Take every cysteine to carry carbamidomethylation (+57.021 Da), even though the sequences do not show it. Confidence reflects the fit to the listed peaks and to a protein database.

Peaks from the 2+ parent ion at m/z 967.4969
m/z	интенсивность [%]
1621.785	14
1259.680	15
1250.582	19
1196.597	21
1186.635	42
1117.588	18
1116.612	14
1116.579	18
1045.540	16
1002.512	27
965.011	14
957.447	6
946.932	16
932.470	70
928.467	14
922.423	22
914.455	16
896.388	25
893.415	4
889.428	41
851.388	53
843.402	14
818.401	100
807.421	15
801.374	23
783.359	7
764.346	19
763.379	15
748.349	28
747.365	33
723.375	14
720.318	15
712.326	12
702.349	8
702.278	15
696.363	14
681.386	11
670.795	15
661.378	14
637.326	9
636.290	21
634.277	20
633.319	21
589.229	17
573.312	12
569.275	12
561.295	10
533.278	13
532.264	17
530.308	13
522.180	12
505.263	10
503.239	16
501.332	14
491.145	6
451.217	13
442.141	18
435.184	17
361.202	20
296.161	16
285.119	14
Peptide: (ac)-ATVFATDAILAALMCAPR
Probability correct: 30%
Close rivals: none
Neutral mass: 1932.979 Da
Explained peaks: 503.239 y4, 634.277 y5, 747.365 y6, 818.401 y7, 889.428 y8, 1002.512 y9, 1186.635 y11, 532.264 b5, 633.319 b6, 748.349 b7, 932.470 b9, 1045.540 b10, 1116.579 b11, 296.161 b3-18, 801.374 b8-18, 914.455 b9-18, 435.184 int FATD, 1117.588 b11 iso1

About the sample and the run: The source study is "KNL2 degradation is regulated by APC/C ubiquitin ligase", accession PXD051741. The analysed material came from Arabidopsis thaliana. Conditions of this sample: extract: IgG bead affinity purification, in-gel tryptic digest. Proteolysis was carried out with trypsin. MS used: maXis.